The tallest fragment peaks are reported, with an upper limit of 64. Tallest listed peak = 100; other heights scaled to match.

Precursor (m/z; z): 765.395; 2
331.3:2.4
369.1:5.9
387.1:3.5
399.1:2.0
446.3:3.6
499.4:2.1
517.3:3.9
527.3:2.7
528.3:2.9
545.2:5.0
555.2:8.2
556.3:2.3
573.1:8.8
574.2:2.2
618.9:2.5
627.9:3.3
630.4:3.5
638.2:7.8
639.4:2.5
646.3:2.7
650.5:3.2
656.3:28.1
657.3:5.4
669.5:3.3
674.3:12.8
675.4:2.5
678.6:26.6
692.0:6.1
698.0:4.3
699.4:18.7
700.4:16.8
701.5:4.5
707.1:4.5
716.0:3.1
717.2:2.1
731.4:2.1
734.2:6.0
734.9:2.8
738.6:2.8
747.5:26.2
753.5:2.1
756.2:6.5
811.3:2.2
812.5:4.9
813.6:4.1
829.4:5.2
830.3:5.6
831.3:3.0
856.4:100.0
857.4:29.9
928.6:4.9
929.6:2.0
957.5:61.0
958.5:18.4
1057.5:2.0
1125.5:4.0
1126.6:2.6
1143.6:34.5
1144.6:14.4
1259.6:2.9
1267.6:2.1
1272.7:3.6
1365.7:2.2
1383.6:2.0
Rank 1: VGTEWTPELADALK [0.99]
Modifications: none
Elemental formula: C69H108N16O23
Calculated monoisotopic mass: 1528.7773 Da
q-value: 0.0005
Observed mass: 1528.775 Da
Residues whose order the peaks leave open: V1-T3, P7-E8, A12-L13
Peaks accounted for:
- y3, 331.3
- y4, 446.3
- y5, 517.3
- y6, 630.4
- y8, 856.4
- y9, 957.5
- y10, 1143.6
- y11, 1272.7
- b4, 387.1
- b5, 573.1
- b6, 674.3
- b13, 1383.6
- y10-H2O, 1125.5
- y12-H2O++, 678.6
- b4-H2O, 369.1
- b5-H2O, 555.2
- b6-H2O, 656.3
- b13-H2O, 1365.7
- a5, 545.2
- a6, 646.3
- b5-H2O M+1, 556.3
- b5 M+1, 574.2
- b6 M+1, 675.4
- y8 M+1, 857.4
- y9 M+1, 958.5
- y10 M+1, 1144.6

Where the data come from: The protein sample was treated with trypsin for digestion. Note that the data were acquired on LTQ Orbitrap Velos with CID fragmentation. Low-resolution MS/MS; allow 0.5 m/z on fragment masses.